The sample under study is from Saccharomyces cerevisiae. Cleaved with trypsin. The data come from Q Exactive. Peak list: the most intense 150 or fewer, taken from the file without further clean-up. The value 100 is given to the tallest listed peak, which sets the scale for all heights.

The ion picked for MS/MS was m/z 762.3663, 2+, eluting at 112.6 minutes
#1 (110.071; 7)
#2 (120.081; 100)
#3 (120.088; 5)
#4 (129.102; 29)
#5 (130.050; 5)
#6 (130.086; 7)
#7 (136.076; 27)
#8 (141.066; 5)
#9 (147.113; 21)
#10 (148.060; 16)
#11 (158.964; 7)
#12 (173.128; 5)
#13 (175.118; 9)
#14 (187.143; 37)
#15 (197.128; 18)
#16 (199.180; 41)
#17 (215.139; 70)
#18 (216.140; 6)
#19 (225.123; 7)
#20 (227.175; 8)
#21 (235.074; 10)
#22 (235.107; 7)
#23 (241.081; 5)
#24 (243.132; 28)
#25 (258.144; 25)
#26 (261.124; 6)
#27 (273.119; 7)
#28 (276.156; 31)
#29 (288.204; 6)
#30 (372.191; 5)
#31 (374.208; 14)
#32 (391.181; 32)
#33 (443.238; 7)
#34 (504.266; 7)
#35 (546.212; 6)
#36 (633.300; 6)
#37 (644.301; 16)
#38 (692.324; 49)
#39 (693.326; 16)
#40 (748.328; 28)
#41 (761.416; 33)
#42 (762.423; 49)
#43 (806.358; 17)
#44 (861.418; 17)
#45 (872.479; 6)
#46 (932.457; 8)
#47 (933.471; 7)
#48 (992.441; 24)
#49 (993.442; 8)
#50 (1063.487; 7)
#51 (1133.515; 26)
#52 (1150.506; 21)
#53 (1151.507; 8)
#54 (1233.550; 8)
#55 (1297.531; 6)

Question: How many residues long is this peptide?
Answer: 13 residues in total.

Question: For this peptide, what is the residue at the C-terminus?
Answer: The residue is lysine (K).

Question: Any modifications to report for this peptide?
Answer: Yes (oxidation on M3).

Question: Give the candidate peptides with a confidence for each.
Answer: IIM[+15.9949]SAWNPADFDK
Conf.: 99%

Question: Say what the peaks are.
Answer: immonium F (120.081) | y1-H2O (129.102) | y1-NH3 (130.086) | y1 (147.113) | a2 (199.180) | b2 (227.175) | b3 (374.208) | b4-H2O (443.238) | int PADFD (546.212) | y6 (692.324) | y6 M+1 (693.326) | y7 (806.358) | y8 (992.441) | y8 M+1 (993.442) | y9 (1063.487) | y10 (1150.506) | y10 M+1 (1151.507) | y11-CH4SO (1233.550) | y11 (1297.531)

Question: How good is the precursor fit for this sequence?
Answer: The deviation from the calculated m/z of 762.3636 is +3.6 ppm.